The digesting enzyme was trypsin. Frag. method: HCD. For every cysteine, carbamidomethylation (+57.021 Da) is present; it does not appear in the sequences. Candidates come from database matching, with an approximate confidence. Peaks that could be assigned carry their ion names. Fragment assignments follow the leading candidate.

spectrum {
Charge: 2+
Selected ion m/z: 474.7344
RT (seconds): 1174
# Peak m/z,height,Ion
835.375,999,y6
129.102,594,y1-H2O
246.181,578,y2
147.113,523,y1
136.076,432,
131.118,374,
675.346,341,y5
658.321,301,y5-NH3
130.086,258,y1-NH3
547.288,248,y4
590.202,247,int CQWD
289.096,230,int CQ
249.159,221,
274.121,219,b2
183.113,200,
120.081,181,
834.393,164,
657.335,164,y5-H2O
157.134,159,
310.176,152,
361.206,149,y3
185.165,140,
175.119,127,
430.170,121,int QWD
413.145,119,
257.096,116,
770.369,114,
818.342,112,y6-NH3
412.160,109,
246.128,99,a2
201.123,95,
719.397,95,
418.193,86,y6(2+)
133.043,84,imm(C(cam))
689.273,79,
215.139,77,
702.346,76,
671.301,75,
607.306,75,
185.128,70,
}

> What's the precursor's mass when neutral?
Evaluating 2 × (m/z − 1.00728) gives 947.454 Da.

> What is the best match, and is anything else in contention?
ICQWDVK
How sure: very high